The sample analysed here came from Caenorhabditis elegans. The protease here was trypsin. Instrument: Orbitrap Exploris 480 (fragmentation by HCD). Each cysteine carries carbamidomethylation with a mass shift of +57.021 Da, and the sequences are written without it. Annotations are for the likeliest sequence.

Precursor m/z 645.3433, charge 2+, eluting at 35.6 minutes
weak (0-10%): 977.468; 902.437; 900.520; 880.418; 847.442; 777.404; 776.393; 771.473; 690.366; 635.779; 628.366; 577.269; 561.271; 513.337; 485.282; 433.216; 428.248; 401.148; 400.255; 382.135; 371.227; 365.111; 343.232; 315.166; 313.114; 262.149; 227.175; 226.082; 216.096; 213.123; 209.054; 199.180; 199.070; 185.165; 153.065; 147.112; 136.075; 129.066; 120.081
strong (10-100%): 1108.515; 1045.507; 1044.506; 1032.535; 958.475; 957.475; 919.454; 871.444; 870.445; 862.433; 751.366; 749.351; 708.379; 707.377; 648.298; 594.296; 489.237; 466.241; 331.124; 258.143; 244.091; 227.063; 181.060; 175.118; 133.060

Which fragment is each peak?
175.118 (y1+); 258.143 (b3+); 343.232 (a4+); 371.227 (b4+); 400.255 (a5+); 428.248 (b5+); 433.216 (y4+); 561.271 (y5+); 648.298 (y6+); 749.351 (y7+); 862.433 (y8+); 902.437 (y9-NH3+); 919.454 (y9+); 1032.535 (y10+)

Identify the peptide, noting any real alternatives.
SGLLGLTSQGSNR
Probability correct: 0.99
Close rivals: none

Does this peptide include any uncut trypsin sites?
There are none.